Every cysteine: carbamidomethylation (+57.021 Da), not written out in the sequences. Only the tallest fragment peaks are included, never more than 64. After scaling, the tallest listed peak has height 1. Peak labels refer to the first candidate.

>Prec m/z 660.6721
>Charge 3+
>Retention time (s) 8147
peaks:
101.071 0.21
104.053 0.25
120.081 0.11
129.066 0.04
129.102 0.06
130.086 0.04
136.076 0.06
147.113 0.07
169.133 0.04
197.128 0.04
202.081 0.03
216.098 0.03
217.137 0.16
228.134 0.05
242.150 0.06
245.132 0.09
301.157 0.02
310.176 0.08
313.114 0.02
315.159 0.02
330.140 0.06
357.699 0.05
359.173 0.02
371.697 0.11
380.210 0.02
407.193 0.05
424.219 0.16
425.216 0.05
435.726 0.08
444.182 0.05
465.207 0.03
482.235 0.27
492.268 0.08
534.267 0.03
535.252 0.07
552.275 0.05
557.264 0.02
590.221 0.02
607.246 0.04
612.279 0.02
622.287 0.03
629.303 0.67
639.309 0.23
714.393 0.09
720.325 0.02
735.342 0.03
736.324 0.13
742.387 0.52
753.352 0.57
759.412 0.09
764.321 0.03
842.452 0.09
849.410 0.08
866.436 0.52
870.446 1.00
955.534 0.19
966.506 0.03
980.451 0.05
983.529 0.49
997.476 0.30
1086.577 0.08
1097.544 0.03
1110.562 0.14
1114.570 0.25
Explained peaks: y1 (147.113), y2 (310.176), y3 (424.219), y4 (552.275), y5 (639.309), y6 (753.352), y7 (866.436), y8 (997.476), y9 (1110.562), b4 (482.235), b5 (629.303), b6 (742.387), b6^2 (371.697), b7 (870.446), b7^2 (435.726), b8 (983.529), b8^2 (492.268), b9 (1114.570), y1-H2O (129.102), y1-NH3 (130.086), y3-NH3 (407.193), y4-H2O (534.267), y4-NH3 (535.252), y5-NH3 (622.287), y6-H2O (735.342), y6-NH3 (736.324), y7-NH3 (849.410), y8-NH3 (980.451), b4-NH3 (465.207), b5-NH3 (612.279), b8-NH3 (966.506), b9-NH3 (1097.544), a6 (714.393), a7 (842.452), a8 (955.534), a9 (1086.577), int(NS) (202.081), int(SQ) (216.098), int(LM-CO) (217.137), int(IN) (228.134), int(LQ) (242.150), int(LM) (245.132), int(NSQ) (330.140), int(MIN) (359.173), int(NSQN) (444.182), Imm-Q (101.071), Imm-M (104.053), Imm-F (120.081), Imm-Y (136.076)
Putative IDs: {"[Gln->pyro-Glu]-QRVDFLQLMINSQNYK": "99%"}
PTMs: cyclisation to pyroglutamate on the N-terminus; Chemical formula: C88H138N24O26S; Precursor error: +0.5 ppm; Explained intensity: 94%; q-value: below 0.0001; Taxon: Mus musculus; Observed mass: 1978.994 Da

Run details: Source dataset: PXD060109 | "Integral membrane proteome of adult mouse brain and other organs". The biological source of the sample is Mus musculus. Peptides were produced with trypsin as the protease.